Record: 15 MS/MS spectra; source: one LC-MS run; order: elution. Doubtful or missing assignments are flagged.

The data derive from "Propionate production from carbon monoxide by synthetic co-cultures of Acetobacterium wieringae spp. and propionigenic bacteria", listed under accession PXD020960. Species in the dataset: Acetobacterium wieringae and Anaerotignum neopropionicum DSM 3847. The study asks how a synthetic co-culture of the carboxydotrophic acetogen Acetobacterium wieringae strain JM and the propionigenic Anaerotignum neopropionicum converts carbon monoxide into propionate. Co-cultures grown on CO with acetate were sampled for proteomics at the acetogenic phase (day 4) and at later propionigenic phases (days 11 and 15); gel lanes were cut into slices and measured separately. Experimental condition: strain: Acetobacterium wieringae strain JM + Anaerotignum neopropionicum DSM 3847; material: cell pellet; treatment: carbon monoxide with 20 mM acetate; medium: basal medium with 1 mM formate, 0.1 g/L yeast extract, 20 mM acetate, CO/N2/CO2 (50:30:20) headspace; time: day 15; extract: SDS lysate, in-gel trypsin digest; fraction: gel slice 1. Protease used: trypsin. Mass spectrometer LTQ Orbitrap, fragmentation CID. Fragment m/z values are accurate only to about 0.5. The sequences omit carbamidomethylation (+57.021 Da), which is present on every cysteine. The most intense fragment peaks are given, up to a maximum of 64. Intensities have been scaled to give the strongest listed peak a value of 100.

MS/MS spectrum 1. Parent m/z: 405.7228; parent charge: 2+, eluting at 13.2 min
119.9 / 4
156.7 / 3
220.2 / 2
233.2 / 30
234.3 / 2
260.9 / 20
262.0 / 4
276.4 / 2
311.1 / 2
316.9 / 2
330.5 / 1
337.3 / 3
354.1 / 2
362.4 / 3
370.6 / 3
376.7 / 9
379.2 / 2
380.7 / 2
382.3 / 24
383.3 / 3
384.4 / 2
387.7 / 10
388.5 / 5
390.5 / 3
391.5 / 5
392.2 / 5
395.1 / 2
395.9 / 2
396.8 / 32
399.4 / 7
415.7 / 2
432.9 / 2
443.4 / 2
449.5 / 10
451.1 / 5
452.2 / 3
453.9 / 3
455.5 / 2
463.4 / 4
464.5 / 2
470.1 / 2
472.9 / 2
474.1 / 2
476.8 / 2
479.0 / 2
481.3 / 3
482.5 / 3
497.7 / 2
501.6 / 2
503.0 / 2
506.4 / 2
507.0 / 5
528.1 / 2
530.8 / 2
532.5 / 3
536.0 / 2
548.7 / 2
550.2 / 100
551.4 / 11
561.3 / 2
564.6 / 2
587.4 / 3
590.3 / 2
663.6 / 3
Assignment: FISTSQK
Est. probability: 90%
Share of listed intensity explained: 51%; Backbone bonds with an ion: 4 of 6
Assigned peaks:
550.2: y5
396.8: precursor-H2O²⁺
233.2: a2
551.4: y5 isotope
449.5: b4
463.4: y4
362.4: y3
663.6: y6
532.5: y5-H2O
464.5: y4 isotope

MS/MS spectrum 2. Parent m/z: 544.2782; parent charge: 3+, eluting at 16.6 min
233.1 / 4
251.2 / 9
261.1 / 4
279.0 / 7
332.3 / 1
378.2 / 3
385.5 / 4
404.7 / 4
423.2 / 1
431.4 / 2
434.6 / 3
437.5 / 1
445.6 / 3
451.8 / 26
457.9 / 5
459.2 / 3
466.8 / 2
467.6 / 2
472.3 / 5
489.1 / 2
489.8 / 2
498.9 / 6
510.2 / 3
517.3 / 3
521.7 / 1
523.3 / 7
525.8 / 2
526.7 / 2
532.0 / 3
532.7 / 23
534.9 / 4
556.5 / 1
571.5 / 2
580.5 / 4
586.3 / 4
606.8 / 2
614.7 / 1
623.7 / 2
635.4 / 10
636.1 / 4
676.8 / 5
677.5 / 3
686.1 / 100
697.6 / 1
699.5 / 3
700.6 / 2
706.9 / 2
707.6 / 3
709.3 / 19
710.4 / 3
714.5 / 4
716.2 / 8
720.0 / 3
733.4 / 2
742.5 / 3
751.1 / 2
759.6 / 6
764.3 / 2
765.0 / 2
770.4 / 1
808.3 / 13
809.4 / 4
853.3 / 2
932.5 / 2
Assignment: LSDRVQAM(ox)QNSPIR
Est. probability: 90%
Share of listed intensity explained: 7%; Backbone bonds with an ion: 4 of 13; Protein's organism: Anaerotignum neopropionicum
Assigned peaks:
523.3: b9²⁺
759.6: y13²⁺
714.5: y6
586.3: y5
699.5: b6
700.6: b6 isotope

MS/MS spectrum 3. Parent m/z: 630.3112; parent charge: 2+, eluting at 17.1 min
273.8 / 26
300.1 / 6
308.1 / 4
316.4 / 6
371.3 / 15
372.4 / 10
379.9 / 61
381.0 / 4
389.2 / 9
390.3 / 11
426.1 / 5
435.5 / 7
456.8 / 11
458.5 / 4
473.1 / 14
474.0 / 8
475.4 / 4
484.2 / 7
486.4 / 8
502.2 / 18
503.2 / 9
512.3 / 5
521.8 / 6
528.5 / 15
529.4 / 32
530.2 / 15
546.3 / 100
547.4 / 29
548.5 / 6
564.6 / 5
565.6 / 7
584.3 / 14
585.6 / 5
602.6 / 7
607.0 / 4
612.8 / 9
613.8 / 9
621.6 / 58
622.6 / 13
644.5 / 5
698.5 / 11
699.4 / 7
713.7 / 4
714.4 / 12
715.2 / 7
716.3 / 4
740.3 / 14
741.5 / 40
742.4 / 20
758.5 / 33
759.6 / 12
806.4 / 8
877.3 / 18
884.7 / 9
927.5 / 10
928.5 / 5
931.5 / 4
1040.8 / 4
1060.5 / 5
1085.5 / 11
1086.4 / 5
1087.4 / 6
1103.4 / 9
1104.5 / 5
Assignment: MALGEPDASGRR
Est. probability: 99%
Share of listed intensity explained: 51%; Backbone bonds with an ion: 5 of 11
Assigned peaks:
546.3: y5
379.9: y7²⁺
621.6: precursor-H2O²⁺
758.5: y7
529.4: y10²⁺
547.4: y5 isotope
502.2: b5
371.3: y3-NH3
473.1: y9²⁺
740.3: y7-H2O
759.6: y7 isotope
714.4: b7
1085.5: b11
927.5: y9-NH3
484.2: b5-H2O
928.5: y9-NH3 isotope
1086.4: b11 isotope

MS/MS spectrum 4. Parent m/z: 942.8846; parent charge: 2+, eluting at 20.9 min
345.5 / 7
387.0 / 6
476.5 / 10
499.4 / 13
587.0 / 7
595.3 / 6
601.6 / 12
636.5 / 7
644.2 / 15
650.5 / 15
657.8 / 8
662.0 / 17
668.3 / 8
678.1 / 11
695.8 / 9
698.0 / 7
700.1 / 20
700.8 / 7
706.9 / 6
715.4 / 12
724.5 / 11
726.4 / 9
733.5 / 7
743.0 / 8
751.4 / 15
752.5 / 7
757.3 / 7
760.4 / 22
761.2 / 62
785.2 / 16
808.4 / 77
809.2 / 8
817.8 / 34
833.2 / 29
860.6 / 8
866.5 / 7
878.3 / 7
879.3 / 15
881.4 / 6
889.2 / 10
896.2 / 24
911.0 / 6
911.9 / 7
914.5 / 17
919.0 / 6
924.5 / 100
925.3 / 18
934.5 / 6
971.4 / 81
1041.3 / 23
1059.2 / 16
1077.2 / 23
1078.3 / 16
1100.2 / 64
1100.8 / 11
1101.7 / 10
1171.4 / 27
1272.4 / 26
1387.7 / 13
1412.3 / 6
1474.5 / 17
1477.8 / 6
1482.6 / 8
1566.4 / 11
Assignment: YSCSDTAEYGDYTAGPK
Est. probability: 99%
Share of listed intensity explained: 47%; Backbone bonds with an ion: 10 of 16; Protein's organism: Anaerotignum neopropionicum
Assigned peaks:
971.4: y9
808.4: y8
1100.2: y10
817.8: y15²⁺
1171.4: y11
1272.4: y12
896.2: b8-H2O
1077.2: b9
1474.5: y14
914.5: b8
785.2: b7
1059.2: b9-H2O
1078.3: b9 isotope
751.4: y7
1387.7: y13
1566.4: b14-H2O
809.2: y8 isotope
733.5: y7-H2O
752.5: y7 isotope
757.3: a7
595.3: b5-H2O
1412.3: b12

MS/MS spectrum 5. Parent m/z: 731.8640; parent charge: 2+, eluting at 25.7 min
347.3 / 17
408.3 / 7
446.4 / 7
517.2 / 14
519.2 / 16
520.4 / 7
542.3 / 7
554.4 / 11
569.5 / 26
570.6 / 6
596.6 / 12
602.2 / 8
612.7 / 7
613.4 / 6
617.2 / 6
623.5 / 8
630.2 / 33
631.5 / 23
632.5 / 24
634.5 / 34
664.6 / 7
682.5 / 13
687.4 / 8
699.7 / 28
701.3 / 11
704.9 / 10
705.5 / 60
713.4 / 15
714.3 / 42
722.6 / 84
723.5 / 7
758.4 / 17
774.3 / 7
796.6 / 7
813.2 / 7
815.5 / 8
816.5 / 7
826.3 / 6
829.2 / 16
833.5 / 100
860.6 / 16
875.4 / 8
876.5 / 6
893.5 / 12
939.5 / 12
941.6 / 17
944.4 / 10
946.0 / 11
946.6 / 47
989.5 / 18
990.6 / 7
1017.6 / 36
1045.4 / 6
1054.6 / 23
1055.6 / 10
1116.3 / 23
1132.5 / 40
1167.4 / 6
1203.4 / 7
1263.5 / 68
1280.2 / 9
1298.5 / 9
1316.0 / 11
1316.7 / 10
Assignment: AQMDALQADTASIK
Est. probability: 99%
Share of listed intensity explained: 63%; Backbone bonds with an ion: 12 of 13; Protein's organism: Anaerotignum neopropionicum
Assigned peaks:
833.5: y8
722.6: precursor-H2O²⁺
1263.5: y12
705.5: y7
946.6: y9
1132.5: y11
1017.6: y10
634.5: y6
630.2: b6
632.5: y12²⁺
1116.3: b11
758.4: b7
347.3: y3
519.2: y5
829.2: b8
517.2: b5
944.4: b9
1316.7: b13
1298.5: b13-H2O
687.4: y7-H2O or y13-H2O²⁺
602.2: a6
815.5: y8-H2O
408.3: y8-H2O²⁺
446.4: b4
1203.4: b12
520.4: y5 isotope
617.2: y6-NH3
613.4: b6-NH3
1045.4: b10

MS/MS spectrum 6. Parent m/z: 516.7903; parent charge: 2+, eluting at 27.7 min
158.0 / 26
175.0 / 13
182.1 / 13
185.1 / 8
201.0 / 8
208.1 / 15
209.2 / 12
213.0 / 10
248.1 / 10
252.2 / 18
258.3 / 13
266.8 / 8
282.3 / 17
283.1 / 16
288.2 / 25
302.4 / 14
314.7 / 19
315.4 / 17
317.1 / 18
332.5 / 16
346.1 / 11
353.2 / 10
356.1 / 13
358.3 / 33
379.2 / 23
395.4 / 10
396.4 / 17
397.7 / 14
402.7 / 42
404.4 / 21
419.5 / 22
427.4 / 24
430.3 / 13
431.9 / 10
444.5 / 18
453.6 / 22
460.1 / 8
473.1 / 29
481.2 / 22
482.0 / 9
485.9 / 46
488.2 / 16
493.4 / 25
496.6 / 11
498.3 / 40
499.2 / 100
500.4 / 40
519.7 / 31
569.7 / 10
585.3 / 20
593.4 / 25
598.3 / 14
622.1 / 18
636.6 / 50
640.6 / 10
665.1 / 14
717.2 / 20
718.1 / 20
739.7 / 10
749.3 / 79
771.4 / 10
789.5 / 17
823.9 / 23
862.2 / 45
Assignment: GIIIDYNPK
Est. probability: 98%
Share of listed intensity explained: 20%; Backbone bonds with an ion: 5 of 8; Protein's organism: Acetobacterium wieringae
Assigned peaks:
749.3: y6
636.6: y5
862.2: y7
358.3: y3
379.2: b4-H2O
789.5: b7
771.4: b7-H2O
431.9: y7²⁺

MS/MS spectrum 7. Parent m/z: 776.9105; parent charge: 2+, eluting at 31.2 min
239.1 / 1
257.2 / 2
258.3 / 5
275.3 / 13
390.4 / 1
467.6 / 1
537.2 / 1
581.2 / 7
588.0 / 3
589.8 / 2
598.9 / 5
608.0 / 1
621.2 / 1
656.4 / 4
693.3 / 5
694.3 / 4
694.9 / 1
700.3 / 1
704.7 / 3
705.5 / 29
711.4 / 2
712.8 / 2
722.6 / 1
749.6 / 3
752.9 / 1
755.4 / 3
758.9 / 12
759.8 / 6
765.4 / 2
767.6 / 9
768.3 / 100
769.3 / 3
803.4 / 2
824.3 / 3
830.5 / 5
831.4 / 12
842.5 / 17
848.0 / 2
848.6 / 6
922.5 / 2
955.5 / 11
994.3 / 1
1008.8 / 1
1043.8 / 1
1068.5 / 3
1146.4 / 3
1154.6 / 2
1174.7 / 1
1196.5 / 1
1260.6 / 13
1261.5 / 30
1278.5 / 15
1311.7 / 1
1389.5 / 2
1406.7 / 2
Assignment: QLDQILHPAFDQK
Est. probability: 99%
Share of listed intensity explained: 61%; Backbone bonds with an ion: 7 of 12; Protein's organism: Anaerotignum neopropionicum
Assigned peaks:
768.3: precursor-H2O²⁺
705.5: y6
842.5: y7
1278.5: b11
275.3: y2
1260.6: b11-H2O
955.5: y8
848.6: b7
258.3: y2-NH3
598.9: y10²⁺
830.5: b7-H2O
656.4: y11²⁺
1068.5: y9
257.2: y2-H2O

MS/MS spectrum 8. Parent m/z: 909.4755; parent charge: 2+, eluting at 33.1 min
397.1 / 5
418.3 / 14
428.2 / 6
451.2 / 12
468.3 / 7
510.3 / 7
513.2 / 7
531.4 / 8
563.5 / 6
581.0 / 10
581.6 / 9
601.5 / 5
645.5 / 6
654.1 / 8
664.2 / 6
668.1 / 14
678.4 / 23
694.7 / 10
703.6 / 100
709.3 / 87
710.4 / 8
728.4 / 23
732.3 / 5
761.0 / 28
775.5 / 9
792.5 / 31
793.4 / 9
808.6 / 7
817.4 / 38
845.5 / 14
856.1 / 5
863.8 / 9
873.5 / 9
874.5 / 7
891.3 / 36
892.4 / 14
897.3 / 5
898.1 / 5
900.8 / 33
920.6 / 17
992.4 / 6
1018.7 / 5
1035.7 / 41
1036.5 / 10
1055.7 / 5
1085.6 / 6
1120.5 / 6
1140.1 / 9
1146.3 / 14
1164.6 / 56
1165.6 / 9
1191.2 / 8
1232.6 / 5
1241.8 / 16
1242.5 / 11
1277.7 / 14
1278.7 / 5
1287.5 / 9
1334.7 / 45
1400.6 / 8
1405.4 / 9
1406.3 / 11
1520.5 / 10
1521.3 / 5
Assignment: AILDAGLEDKNFINER
Est. probability: 99%
Share of listed intensity explained: 55%; Backbone bonds with an ion: 12 of 15; Protein's organism: Acetobacterium wieringae
Assigned peaks:
703.6: y12²⁺
1164.6: y9
1334.7: y11
1035.7: y8
817.4: y14²⁺
900.8: precursor-H2O²⁺
792.5: y6
761.0: y13²⁺
678.4: y5
920.6: y7
668.1: y11²⁺
418.3: y3
1277.7: y10
1520.5: y13
1036.5: y8 isotope
793.4: y6 isotope
775.5: y6-NH3
1165.6: y9 isotope
1287.5: b12
531.4: y4
1400.6: b13
808.6: y14-H2O²⁺
1278.7: y10 isotope
1018.7: y8-NH3

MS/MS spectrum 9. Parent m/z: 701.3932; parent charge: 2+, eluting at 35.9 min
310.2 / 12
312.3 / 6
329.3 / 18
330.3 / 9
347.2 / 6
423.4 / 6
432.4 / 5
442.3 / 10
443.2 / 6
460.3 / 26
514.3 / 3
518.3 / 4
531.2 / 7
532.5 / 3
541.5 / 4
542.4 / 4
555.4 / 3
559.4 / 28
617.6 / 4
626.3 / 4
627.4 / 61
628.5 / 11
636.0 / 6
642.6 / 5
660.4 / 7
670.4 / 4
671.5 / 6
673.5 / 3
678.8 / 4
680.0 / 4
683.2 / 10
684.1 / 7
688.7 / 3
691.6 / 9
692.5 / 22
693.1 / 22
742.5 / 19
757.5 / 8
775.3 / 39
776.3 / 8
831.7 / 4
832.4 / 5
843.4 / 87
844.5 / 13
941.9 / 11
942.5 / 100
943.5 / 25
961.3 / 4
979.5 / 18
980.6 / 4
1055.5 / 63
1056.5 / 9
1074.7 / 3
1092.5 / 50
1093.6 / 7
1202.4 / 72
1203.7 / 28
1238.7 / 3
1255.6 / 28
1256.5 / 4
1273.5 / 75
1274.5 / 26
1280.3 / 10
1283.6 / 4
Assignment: KAFIVTDGFLYK
Est. probability: 99%
Share of listed intensity explained: 80%; Backbone bonds with an ion: 11 of 11; Protein's organism: Anaerotignum neopropionicum
Assigned peaks:
942.5: y8
843.4: y7
1273.5: y11
1202.4: y10
1055.5: y9
627.4: y5
1092.5: b10
775.3: b7
1255.6: b11
559.4: b5
460.3: b4
1274.5: y11 isotope
943.5: y8 isotope
692.5: precursor-H2O²⁺
742.5: y6
979.5: b9
844.5: y7 isotope
310.2: y2
628.5: y5 isotope
442.3: b4-H2O
1056.5: y9 isotope
757.5: b7-H2O
776.3: b7 isotope
1093.6: b10 isotope
531.2: a5
660.4: b6
423.4: y3
347.2: b3
832.4: b8
542.4: b5-NH3
541.5: b5-H2O
980.6: b9 isotope
1074.7: b10-H2O
1238.7: b11-NH3

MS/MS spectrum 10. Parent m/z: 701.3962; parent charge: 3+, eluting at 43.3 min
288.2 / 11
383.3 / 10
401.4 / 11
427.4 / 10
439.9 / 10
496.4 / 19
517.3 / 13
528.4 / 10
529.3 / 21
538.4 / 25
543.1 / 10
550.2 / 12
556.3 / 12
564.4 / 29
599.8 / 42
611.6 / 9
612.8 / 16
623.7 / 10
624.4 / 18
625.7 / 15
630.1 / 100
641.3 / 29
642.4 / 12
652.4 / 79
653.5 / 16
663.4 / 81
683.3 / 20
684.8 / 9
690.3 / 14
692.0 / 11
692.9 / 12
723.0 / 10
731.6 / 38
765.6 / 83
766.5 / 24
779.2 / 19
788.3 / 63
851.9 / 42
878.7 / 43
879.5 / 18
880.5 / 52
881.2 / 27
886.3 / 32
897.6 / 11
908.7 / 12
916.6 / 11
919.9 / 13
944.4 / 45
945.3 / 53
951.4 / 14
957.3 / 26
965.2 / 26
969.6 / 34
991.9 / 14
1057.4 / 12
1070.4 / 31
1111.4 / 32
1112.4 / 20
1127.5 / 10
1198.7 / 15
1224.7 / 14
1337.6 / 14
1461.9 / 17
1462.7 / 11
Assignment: DVGAGKLPDEELLINHILR
Est. probability: 99%
Share of listed intensity explained: 65%; Backbone bonds with an ion: 14 of 18; Protein's organism: Acetobacterium wieringae
Assigned peaks:
630.1: y17³⁺
765.6: y6
663.4: y18³⁺
652.4: y5
788.3: y13²⁺
880.5: y15²⁺
944.4: y17²⁺
878.7: y7
851.9: y14²⁺ or b16²⁺
731.6: y12²⁺
1111.4: b11
641.3: b7
538.4: y4
766.5: y6 isotope
1112.4: b11 isotope
683.3: y11²⁺
496.4: y8²⁺
779.2: y13-H2O²⁺
624.4: b7-NH3 or y17-H2O³⁺
1461.9: y12
612.8: b12²⁺
653.5: y5 isotope
625.7: y10²⁺
1224.7: b12
1337.6: b13
642.4: b7 isotope
556.3: b11²⁺
401.4: y3
1462.7: y12 isotope
288.2: y2
383.3: y3-H2O or y6²⁺
528.4: b6
427.4: b9²⁺
439.9: y7²⁺

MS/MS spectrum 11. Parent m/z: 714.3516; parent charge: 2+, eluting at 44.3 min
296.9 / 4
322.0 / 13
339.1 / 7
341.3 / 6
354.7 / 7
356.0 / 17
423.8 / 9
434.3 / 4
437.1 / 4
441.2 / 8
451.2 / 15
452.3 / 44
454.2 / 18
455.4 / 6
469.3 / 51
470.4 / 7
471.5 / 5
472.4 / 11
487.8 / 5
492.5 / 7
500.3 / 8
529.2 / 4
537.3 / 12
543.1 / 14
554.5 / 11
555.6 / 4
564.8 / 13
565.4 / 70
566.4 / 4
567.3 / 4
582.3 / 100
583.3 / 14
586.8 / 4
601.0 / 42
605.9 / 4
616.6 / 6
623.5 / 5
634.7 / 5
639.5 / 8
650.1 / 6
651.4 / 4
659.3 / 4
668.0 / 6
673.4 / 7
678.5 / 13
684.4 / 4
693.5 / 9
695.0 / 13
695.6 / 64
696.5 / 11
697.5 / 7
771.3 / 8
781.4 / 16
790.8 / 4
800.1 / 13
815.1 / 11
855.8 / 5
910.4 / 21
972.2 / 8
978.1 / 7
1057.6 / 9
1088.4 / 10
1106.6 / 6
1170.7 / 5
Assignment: EQLFEAAM(ox)AVFR
Est. probability: 90%
Share of listed intensity explained: 14%; Backbone bonds with an ion: 6 of 11; Protein's organism: Anaerotignum neopropionicum
Assigned peaks:
910.4: y8
356.0: y6²⁺
781.4: y7
322.0: y2
1088.4: b10-H2O
1057.6: y9
500.3: b4-H2O
771.3: b7-H2O
1106.6: b10
1170.7: y10
529.2: y9²⁺

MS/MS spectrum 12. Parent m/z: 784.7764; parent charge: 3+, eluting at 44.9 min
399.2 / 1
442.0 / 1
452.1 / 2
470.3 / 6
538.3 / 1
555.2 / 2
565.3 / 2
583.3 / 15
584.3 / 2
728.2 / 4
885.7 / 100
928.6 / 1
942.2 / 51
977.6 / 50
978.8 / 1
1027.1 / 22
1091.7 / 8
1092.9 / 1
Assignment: GLEVALPEGTVTLDKEALAAVAGK
Est. probability: 60%
Other contenders: something else - 40%
Assigned peaks:
885.7: y18²⁺
942.2: y19²⁺
977.6: y20²⁺
1027.1: y21²⁺
583.3: b6
1091.7: y22²⁺
470.3: b5
728.2: y22³⁺
565.3: b6-H2O
399.2: b4

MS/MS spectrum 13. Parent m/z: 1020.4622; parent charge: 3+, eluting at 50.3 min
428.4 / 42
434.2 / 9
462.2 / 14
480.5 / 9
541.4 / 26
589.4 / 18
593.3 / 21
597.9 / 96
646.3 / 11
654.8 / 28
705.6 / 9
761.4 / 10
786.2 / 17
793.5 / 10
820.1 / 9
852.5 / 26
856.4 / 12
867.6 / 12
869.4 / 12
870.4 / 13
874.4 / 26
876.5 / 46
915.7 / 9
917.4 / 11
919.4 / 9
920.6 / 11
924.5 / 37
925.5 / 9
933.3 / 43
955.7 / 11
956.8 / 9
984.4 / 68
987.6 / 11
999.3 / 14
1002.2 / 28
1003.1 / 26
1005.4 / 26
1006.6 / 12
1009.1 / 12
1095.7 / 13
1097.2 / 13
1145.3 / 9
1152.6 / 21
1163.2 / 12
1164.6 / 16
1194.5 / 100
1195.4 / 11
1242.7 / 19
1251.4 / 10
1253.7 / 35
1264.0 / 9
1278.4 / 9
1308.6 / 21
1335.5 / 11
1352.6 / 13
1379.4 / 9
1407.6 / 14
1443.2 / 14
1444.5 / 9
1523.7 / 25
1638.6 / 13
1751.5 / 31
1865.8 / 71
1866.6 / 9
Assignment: ATDEVTDALLDHLEDLNPINM(ox)M(ox)ADSGAR
Est. probability: 90%
Share of listed intensity explained: 53%; Backbone bonds with an ion: 14 of 27; Protein's organism: Acetobacterium wieringae
Assigned peaks:
1194.5: y11
597.9: y11²⁺
1865.8: b17
984.4: y9
876.5: b16²⁺
933.3: b17²⁺
924.5: b17-H2O²⁺
654.8: y12²⁺
1523.7: b14
1308.6: y12
1242.7: b22²⁺
1164.6: y21²⁺
1443.2: b27²⁺
1407.6: b26²⁺
1638.6: b15
1095.7: b20²⁺
870.4: y8
867.6: b16-H2O²⁺
1335.5: b24²⁺
1195.4: y11 isotope
820.1: b15²⁺
1379.4: b25²⁺
1444.5: y26²⁺
1278.4: b23²⁺

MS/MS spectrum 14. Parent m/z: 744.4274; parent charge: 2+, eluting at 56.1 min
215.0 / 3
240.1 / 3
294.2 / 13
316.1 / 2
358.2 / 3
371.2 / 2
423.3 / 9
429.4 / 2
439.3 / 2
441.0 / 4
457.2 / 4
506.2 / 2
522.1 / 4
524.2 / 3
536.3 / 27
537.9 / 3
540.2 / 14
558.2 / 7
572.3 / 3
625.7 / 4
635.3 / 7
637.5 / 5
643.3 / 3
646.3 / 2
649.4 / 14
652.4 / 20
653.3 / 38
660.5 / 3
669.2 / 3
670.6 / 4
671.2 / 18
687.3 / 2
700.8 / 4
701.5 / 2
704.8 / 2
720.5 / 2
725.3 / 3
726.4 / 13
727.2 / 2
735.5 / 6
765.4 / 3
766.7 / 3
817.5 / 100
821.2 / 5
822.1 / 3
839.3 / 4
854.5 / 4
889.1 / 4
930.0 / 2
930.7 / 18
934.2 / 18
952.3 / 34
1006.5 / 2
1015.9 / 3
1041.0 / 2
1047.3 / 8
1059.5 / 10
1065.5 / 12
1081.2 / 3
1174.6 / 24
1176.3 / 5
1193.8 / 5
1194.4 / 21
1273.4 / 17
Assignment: LTVDEIPAILEKF
Est. probability: 90%
Share of listed intensity explained: 70%; Backbone bonds with an ion: 10 of 12; Protein's organism: Acetobacterium wieringae
Assigned peaks:
817.5: y7
653.3: b6-H2O
952.3: b9
536.3: y4
1174.6: y10
1194.4: b11
930.7: y8
671.2: b6
1273.4: y11
649.4: y5
540.2: b5-H2O
294.2: y2
1065.5: b10
1059.5: y9
423.3: y3
558.2: b5
735.5: precursor-H2O²⁺
637.5: y11²⁺
839.3: b8
643.3: a6
215.0: b2
429.4: b4
720.5: y6

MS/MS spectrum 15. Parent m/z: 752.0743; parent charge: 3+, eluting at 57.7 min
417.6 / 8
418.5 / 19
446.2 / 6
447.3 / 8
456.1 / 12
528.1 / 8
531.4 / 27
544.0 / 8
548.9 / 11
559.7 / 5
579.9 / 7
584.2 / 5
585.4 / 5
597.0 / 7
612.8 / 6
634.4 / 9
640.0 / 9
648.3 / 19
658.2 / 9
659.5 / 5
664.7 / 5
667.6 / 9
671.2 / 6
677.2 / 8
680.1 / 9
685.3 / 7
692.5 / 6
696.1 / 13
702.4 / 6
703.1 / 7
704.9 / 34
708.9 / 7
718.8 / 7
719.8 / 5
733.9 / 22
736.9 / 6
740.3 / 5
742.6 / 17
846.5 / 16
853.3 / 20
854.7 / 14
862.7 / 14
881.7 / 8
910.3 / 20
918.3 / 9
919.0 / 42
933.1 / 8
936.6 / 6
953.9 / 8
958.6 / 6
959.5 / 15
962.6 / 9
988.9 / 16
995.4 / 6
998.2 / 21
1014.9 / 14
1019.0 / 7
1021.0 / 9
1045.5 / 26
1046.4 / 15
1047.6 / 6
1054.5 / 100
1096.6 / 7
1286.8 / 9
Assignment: KNVGENPDLEQALDTVLSAIK
Est. probability: 99%
Share of listed intensity explained: 49%; Backbone bonds with an ion: 10 of 20; Protein's organism: Acetobacterium wieringae
Assigned peaks:
1054.5: b20²⁺
919.0: b17²⁺
704.9: b13²⁺
531.4: y5
1045.5: b20-H2O²⁺
998.2: b19²⁺
418.5: y4
648.3: b12²⁺
846.5: y8
959.5: y9
862.7: b16²⁺
696.1: b13-H2O²⁺
548.9: b10²⁺
962.6: b18²⁺
528.1: b5
579.9: y11²⁺
1096.6: b10
612.8: b11²⁺